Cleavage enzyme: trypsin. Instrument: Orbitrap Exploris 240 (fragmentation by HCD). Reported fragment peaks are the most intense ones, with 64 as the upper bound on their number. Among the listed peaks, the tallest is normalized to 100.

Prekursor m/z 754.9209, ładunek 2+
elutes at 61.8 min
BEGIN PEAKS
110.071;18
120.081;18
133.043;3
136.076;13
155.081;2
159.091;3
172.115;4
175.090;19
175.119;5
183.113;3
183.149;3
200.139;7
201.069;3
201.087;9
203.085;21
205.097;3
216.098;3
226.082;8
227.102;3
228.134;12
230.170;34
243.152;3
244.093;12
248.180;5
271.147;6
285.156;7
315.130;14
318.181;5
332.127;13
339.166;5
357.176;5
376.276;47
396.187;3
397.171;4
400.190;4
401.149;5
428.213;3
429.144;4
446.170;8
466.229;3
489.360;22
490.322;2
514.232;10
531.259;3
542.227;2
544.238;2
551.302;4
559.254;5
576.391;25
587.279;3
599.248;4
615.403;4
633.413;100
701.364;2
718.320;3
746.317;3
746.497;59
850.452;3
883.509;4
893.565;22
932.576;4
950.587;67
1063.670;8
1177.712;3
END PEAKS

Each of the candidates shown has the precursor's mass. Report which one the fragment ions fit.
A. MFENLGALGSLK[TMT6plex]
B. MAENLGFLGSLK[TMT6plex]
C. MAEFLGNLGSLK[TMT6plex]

Option: B; peptide: MAENLGFLGSLK[TMT6plex].

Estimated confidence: 0.99
What each peak is: 120.081 immonium F; 175.090 a2; 200.139 internal NL-CO; 201.087 internal AE; 203.085 b2; 205.097 internal GF; 216.098 internal EN-CO; 226.082 internal EN-H2O; 228.134 internal NL; 230.170 cleaved tag; 244.093 internal EN; 285.156 internal NLG; 315.130 internal AEN; 318.181 internal LGF; 332.127 b3; 339.166 internal ENL-H2O; 357.176 internal ENL; 376.276 y1; 428.213 internal AENL; 429.144 b4-NH3; 446.170 b4; 489.360 y2; 531.259 a5; 542.227 b5-NH3; 559.254 b5; 576.391 y3; 599.248 b6-NH3; 615.403 y4-H2O; 633.413 y4; 746.317 b7-NH3; 746.497 y5; 893.565 y6; 932.576 y7-H2O; 950.587 y7; 1063.670 y8; 1177.712 y9